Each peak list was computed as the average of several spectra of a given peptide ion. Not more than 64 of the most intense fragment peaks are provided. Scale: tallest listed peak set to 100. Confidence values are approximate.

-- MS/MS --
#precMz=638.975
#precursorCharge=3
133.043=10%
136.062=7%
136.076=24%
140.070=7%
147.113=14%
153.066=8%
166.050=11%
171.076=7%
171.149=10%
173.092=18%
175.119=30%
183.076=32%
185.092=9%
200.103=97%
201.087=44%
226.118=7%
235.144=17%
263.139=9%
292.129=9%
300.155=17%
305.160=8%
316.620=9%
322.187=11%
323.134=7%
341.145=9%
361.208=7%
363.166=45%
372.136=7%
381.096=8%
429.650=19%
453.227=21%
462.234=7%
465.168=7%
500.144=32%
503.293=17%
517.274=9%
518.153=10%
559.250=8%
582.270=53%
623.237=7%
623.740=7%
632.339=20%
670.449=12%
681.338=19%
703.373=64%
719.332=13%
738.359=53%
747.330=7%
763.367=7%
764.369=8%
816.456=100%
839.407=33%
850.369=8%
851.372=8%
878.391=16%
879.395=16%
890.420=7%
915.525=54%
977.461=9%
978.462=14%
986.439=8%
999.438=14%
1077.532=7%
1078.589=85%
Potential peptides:
1. HYH(ph)PQDATTNPSLLLK (90%)
Residues whose order the peaks leave open: H1-H3, P4-Q5, T8-N10, P11-L15
Peak labels: b3-H2O 500.144, Imm-Y 136.076, b6^2 429.650, y1 147.113, y6 670.449, b3 518.153, b10^2 M+1 623.740, b5^2 372.136, b10^2 623.237, b7^2 465.168

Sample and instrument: Source organism: Escherichia coli. Fragmentation type: HCD.